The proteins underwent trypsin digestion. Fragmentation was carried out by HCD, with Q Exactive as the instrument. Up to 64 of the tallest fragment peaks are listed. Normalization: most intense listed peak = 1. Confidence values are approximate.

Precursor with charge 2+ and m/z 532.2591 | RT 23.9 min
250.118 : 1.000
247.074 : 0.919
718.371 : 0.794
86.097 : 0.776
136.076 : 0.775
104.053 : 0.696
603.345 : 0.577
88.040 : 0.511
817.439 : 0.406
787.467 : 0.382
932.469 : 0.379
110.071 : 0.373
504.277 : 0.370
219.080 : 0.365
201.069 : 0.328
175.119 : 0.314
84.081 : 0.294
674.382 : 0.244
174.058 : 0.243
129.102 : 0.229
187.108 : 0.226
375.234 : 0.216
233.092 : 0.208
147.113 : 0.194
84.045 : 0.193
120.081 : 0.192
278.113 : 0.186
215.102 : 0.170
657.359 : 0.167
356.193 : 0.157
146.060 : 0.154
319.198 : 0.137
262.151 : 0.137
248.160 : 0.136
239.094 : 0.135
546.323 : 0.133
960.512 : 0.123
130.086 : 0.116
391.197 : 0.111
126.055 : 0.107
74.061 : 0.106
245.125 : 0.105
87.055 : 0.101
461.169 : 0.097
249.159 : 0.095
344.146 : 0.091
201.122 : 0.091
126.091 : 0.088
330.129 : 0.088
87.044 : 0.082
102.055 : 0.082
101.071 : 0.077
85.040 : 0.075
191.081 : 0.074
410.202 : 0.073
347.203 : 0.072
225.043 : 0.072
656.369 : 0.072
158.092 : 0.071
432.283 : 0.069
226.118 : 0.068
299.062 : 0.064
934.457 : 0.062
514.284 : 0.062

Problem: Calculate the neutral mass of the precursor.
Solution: 1062.504 Da, where the mass equals 2 times (m/z − 1.00728).

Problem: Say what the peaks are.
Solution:
m/z 175.119: y1+
m/z 262.151: y2+
m/z 375.234: y3+
m/z 504.277: y4+
m/z 603.345: y5+
m/z 718.371: y6+
m/z 817.439: y7+
m/z 932.469: y8+
m/z 247.074: b2+
m/z 461.169: b4+
m/z 158.092: y1-NH3+
m/z 245.125: y2-NH3+
m/z 219.080: a2+
m/z 187.108: int(DV-CO)
m/z 201.122: int(IS)
m/z 215.102: int(DV)
m/z 330.129: int(DVD)
m/z 344.146: int(DVE)
m/z 84.045: imm. E-H2O
m/z 86.097: imm. L/I
m/z 88.040: imm. D
m/z 102.055: imm. E
m/z 104.053: imm. M

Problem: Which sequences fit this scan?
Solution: MDVDVEISR
Chance of being right: 99%
Probable co-eluting peptide: NYLQNLATK, 2+, precursor 532.79. Ions: y1+ 147.113, y2+ 248.160, b2+ 278.113, y3+ 319.198, b3+ 391.197, y4+ 432.283, y5+ 546.323, y6+ 674.382, y7+ 787.467